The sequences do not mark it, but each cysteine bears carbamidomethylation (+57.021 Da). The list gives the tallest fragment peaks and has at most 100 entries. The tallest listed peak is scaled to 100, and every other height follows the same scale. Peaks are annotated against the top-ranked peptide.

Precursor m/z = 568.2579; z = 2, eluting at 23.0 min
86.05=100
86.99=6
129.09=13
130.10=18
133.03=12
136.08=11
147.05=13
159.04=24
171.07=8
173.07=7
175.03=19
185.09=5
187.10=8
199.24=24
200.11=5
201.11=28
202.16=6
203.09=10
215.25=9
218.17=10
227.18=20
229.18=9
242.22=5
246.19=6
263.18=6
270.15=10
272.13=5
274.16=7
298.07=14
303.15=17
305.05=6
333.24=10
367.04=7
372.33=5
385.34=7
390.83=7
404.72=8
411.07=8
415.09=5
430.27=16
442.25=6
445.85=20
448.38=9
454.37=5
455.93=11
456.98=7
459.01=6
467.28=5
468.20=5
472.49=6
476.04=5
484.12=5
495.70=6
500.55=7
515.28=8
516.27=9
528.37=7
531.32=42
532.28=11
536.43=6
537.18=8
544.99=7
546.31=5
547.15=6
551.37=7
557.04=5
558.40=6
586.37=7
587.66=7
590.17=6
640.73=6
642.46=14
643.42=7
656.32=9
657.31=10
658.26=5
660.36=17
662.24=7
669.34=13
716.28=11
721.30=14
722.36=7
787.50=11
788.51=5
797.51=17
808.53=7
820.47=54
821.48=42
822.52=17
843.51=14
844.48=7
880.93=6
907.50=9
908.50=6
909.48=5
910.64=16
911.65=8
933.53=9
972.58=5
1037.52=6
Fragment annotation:
147.05,y1
218.17,y2
333.24,y3
430.27,y4
721.30,y7
907.50,y8
229.18,b2
415.09,b3
129.09,y1-H2O
130.10,y1-NH3
201.11,a2 or y2-NH3
159.04,Imm-W
722.36,y7 isotope
908.50,y8 isotope
Peptide call: VEWGSM(ox)PDAK
Confidence: probable
Mods: oxidation on M6; Elemental formula: C49H74N12O17S; Calculated monoisotopic mass: 1134.5016 Da; Cleavages seen: 6 of 9; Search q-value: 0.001; Residues whose order the peaks leave open: V1-E2, G4-M6

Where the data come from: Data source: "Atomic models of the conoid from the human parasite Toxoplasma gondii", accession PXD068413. The biological material was derived from Toxoplasma gondii. Cleavage enzyme: trypsin. Data were collected on Orbitrap Eclipse. Expect fragment mass errors of up to 0.5 m/z.